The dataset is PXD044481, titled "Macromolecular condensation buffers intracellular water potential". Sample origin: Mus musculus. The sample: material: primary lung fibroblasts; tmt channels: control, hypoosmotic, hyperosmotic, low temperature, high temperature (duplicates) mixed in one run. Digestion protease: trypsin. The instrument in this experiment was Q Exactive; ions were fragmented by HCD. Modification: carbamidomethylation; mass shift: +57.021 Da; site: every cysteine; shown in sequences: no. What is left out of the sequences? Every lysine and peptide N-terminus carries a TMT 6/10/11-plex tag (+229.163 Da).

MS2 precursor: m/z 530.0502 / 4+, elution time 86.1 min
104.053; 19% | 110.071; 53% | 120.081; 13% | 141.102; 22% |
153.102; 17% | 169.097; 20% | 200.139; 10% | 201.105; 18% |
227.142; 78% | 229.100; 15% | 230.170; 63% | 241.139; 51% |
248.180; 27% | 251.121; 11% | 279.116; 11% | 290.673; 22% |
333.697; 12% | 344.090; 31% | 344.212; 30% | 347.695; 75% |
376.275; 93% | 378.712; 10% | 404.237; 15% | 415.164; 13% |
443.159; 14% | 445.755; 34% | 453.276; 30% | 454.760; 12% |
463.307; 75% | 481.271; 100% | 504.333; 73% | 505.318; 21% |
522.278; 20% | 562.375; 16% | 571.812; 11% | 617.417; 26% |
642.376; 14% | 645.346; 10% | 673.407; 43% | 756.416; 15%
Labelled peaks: immonium M 104.053, immonium H 110.071, cleaved tag 230.170, b3²⁺ 241.139, b4²⁺ 290.673, b2 344.212, b5²⁺ 347.695, y1 376.275, b6²⁺ 404.237, b7-H2O²⁺ 445.755, a3 453.276, b7²⁺ 454.760, y2 463.307, b3 481.271, y3 562.375, y4-NH3 673.407
Best candidate: GGHVNLTM[Oxidation]LGAMQVSK (fair, 80%) / GGHVNLTMLGAM[Oxidation]QVSK (speculative, 10%)
From protein: Succinyl-CoA:3-ketoacid coenzyme A transferase 1, mitochondrial (Oxct1, Q9D0K2)
Protein positions: 391-406
Protein's organism: Mus musculus
Observed mass: 2116.172 Da